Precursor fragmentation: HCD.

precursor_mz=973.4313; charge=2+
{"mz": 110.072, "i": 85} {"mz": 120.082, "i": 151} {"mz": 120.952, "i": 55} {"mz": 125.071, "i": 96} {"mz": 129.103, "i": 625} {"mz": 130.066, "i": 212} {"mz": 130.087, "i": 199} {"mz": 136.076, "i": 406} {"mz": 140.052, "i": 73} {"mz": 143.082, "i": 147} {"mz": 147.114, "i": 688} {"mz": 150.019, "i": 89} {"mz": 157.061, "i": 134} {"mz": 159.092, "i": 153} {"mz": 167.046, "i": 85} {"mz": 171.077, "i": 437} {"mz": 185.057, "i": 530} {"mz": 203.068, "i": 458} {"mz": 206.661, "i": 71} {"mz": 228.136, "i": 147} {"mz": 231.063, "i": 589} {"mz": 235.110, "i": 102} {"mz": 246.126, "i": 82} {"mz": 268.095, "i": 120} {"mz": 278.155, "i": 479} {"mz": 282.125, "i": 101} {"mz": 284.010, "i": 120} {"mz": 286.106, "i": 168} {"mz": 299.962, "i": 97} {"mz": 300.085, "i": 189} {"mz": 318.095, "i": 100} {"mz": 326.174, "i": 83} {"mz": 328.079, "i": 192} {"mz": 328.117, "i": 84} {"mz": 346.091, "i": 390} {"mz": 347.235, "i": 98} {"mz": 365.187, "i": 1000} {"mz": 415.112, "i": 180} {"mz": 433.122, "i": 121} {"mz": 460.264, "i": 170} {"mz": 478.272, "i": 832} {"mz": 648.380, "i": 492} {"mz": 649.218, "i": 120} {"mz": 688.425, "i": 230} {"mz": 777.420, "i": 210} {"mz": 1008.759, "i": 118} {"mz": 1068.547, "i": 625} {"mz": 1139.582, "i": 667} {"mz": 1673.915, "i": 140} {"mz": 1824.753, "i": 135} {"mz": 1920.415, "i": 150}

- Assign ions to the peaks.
  147.114,y1 +K
278.155,y2 +M
365.187,y3 +S
478.272,y4 +L
648.380,y6 +GI
777.420,y7 +E
1068.547,y9 +YQ
1139.582,y10 +A
231.063,b2 +DD
346.091,b3 +D
433.122,b4 +S
129.103,y1-H2O
130.087,y1-NH3
460.264,y4-H2O
328.079,b3-H2O
415.112,b4-H2O
203.068,a2
318.095,a3
235.110,AY internal
136.076,imm. Y
159.092,imm. W

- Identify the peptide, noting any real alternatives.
  DDDSTSWAYQEGILSMK
Estimated probability: 0.99

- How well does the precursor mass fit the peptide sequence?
  theoretical_mz=973.4278; error=+3.6 ppm.